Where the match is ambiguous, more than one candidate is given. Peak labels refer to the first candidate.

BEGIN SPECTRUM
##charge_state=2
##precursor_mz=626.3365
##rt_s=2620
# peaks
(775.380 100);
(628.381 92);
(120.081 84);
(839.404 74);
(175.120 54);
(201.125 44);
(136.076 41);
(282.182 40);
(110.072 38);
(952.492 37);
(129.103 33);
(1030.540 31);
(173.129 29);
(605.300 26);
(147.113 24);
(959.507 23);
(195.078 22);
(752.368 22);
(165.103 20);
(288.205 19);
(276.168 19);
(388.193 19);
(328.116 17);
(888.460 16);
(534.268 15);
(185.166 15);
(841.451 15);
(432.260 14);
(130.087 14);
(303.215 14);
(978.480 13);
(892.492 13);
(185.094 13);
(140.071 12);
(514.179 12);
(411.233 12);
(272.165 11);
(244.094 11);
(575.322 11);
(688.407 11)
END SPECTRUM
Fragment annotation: y1 +R at 175.120 | y5 at 534.268 | y6 +A at 605.300 | y7 +F at 752.368 | y8 +S at 839.404 | y9 +I at 952.492 | b2 +LS at 201.125 | b9 at 892.492 | b3-H2O at 282.182 | a2 at 173.129 | Imm-F at 120.081
ID: LSVISFASSANR
Estimated probability: 99%
Modified residues: none | Molecular formula: C54H90N16O18 | Precursor mass error: -2.8 ppm | Share of listed intensity explained: 39% | Cleavages seen: 8 of 11 | Species: Triticum aestivum
Likely interfering peptide: ETDADITVAALPMDEKR [z=3] - y2 at 303.215 | y3 at 432.260 | y6 at 775.380 | y8 at 959.507 | y9 at 1030.540

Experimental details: Proteolytic enzyme: trypsin. Fragmentation used: HCD.